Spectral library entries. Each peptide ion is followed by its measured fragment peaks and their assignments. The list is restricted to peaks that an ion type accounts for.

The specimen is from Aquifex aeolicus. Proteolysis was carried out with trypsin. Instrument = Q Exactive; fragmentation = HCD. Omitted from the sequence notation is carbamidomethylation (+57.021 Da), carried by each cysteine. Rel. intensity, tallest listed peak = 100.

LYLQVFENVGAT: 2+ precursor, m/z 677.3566
m/z 173.09 (I 26) [y2-H2O]
m/z 191.10 (I 22) [y2]
m/z 214.12 (I 16) [NV internal]
m/z 228.13 (I 19) [QV internal]
m/z 230.11 (I 70) [y3-H2O]
m/z 242.15 (I 35) [LQ internal]
m/z 249.16 (I 98) [a2]
m/z 277.12 (I 17) [FE internal]
m/z 277.15 (I 100) [b2]
m/z 341.22 (I 18) [LQV internal]
m/z 390.24 (I 24) [b3]
m/z 391.16 (I 28) [FEN internal]
m/z 405.21 (I 27) [YLQ internal]
m/z 490.23 (I 22) [VFEN internal]
m/z 504.29 (I 17) [YLQV internal]
m/z 518.30 (I 26) [b4]
m/z 617.37 (I 36) [b5]
m/z 764.44 (I 13) [b6]
m/z 893.48 (I 22) [b7]
m/z 990.49 (I 16) [b8-NH3]
m/z 1007.52 (I 48) [b8]
Match probability: 99%